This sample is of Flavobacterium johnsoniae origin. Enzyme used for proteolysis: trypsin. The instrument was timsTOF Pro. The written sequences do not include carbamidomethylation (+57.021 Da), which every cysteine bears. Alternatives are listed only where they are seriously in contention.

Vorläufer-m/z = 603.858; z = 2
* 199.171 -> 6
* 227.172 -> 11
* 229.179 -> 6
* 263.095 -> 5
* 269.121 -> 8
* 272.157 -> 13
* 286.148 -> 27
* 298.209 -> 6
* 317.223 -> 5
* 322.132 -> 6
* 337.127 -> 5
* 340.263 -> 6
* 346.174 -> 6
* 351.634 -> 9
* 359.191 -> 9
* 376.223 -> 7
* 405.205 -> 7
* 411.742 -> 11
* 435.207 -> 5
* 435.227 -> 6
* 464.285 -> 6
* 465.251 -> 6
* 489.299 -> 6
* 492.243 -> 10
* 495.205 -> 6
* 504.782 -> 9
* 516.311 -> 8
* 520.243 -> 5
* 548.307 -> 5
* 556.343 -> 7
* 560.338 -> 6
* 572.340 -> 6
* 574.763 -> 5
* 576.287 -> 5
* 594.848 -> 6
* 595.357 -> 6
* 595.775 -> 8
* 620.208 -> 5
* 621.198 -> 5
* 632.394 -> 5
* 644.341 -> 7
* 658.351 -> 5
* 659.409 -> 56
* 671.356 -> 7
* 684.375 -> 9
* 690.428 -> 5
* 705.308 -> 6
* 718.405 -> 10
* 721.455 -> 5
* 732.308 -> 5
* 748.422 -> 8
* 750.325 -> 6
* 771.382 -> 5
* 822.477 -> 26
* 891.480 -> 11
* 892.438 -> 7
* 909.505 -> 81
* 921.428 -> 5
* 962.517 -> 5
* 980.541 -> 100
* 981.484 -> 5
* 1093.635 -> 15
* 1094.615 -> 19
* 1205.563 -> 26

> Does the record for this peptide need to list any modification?
Modifications to report: none.

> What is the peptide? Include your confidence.
ILASYGLLQTK
Match confidence: 99%

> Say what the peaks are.
227.172 b2
298.209 b3
359.191 y3-NH3
376.223 y3
411.742 y7++
435.227 internal-LASY
489.299 y4
548.307 b5
594.848 p-H2O++
659.409 y6
718.405 b7
822.477 y7
891.480 y8-H2O
909.505 y8
962.517 y9-H2O
980.541 y9
1093.635 y10

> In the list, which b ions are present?
b2, b3, b5 and b7.

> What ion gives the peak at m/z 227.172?
That's b2 at m/z 227.172, in other words the first 2 residues (IL), charge 1+.

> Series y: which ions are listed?
y3, y4, y6, y7, y8, y9 and y10.

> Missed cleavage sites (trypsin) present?
The peptide contains none.